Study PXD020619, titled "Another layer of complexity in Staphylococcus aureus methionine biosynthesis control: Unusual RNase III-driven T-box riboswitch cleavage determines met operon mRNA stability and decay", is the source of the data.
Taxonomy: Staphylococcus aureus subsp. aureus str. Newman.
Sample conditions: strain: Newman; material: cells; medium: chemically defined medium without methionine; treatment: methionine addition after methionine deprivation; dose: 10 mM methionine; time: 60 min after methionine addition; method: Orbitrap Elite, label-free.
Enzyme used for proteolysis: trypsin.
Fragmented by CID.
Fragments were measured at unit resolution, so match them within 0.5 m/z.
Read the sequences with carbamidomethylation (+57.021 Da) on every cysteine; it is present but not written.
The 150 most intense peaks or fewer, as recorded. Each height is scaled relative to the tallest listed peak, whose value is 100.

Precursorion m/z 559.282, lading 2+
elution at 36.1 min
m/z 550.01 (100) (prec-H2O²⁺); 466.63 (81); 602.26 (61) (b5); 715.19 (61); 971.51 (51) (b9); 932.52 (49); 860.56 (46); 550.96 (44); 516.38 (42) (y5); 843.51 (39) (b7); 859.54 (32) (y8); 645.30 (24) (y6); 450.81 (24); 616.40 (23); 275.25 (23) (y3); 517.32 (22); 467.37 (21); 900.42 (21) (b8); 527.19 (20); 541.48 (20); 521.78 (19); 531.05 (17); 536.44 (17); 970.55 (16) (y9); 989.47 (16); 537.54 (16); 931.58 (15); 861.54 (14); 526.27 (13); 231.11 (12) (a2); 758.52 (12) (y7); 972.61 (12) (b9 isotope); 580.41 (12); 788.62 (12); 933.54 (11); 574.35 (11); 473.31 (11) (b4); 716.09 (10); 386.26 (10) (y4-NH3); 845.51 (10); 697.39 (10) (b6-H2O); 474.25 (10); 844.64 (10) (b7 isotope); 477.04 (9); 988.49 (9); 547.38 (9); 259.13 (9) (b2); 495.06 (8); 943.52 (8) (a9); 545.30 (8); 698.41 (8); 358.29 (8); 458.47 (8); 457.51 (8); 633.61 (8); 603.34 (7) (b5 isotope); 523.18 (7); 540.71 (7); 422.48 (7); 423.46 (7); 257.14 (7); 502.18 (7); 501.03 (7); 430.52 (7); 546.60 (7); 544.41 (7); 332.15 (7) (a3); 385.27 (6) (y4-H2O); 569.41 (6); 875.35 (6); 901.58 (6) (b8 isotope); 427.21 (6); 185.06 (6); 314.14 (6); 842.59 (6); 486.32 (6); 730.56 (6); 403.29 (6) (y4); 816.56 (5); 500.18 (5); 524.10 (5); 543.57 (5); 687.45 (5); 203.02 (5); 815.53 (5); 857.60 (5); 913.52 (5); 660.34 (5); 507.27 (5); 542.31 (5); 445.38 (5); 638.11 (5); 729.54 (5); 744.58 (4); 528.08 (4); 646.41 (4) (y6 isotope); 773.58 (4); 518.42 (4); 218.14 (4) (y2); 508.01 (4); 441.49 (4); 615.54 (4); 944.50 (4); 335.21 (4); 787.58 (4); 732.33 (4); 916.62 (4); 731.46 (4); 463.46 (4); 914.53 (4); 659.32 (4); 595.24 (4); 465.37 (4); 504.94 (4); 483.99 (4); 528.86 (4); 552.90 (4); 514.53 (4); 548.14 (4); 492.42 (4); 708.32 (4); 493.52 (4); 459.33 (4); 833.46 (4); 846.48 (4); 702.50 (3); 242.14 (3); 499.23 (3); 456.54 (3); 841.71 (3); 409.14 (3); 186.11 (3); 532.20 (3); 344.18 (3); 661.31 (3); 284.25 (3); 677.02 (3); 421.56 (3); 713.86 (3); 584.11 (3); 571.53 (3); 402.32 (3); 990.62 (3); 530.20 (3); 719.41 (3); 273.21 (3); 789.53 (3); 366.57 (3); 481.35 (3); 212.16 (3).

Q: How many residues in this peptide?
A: Peptide length = 10 residues.

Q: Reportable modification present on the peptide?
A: Yes. Modification entry: oxidation on M1 and dehydration on E2.

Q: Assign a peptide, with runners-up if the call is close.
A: M[+15.9949]E[-18.0106]TLELQGAK
Probability correct: 0.90
Close rivals: none

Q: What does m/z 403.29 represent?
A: What appears at m/z 403.29 is y4, namely the last 4 residues (QGAK), charge 1+.